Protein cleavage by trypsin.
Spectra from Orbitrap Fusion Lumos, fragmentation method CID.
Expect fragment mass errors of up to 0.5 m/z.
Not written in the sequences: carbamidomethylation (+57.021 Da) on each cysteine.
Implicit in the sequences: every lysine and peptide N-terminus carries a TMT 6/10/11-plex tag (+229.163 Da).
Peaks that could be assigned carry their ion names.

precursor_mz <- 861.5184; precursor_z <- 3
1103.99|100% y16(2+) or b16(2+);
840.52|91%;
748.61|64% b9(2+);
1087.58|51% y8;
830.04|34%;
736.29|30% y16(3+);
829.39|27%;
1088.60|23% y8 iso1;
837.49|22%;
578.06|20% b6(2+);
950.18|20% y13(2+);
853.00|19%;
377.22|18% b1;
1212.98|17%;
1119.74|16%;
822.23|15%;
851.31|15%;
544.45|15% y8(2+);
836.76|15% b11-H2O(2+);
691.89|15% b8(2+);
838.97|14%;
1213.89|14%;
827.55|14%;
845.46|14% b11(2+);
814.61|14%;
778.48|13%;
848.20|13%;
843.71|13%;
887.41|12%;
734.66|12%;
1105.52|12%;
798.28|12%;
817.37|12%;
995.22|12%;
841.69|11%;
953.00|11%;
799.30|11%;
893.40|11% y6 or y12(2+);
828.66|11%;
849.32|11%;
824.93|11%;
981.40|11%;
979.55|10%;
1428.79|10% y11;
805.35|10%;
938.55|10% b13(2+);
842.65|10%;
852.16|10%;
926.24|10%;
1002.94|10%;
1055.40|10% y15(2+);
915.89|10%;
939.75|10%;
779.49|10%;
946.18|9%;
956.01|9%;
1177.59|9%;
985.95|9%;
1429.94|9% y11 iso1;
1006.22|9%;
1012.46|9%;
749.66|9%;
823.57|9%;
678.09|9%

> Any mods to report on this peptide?
Nope.

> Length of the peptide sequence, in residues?
It contains 17 residues.

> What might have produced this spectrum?
FPPILKPMLPPNAFQGK, high, 99%

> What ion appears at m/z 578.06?
The peak at m/z 578.06 is assigned to b6(2+), which represents the first 6 residues (FPPILK), charge 2+.

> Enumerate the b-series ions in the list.
b1, b6, b8, b9, b11 and b13.